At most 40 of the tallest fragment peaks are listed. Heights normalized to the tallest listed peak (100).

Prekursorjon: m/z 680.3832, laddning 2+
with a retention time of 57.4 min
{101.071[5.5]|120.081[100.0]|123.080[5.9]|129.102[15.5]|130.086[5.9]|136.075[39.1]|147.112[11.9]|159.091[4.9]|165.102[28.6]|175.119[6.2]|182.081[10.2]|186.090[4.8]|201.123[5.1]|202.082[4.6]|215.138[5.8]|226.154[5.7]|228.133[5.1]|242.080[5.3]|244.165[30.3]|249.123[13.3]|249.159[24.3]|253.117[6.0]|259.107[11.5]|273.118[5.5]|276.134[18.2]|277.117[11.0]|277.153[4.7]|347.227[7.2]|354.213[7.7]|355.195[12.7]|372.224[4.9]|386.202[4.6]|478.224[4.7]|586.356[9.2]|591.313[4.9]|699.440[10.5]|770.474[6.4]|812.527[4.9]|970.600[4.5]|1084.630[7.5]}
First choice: FQNSAILTIQPK
Confidence in the match: confident
Could also be: none
Modified residues: none
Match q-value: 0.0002
Protein: Complement C5 (C5, P01031)
Location: 79-90
Species: Homo sapiens
Observed mass: 1358.752 Da
Peak labels:
y1	147.112
y2	244.165
y3	372.224
y5	586.356
y6	699.440
y7	812.527
y9	970.600
y10	1084.630
b2	276.134
y1-H2O	129.102
y1-NH3	130.086
y2-H2O	226.154
y3-H2O	354.213
y3-NH3	355.195
b2-NH3	259.107
int. NS	202.082
int. LT	215.138
int. NSA	273.118
int. NSAI	386.202
Imm-Q	101.071
Imm-F	120.081

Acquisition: Species listed for the study: Mycobacterium tuberculosis and Homo sapiens. Sample details: material: blood plasma; extract: FASP tryptic digest. Proteolysis was carried out with trypsin. The fragmentation method was HCD, and the measurements were made on Q Exactive.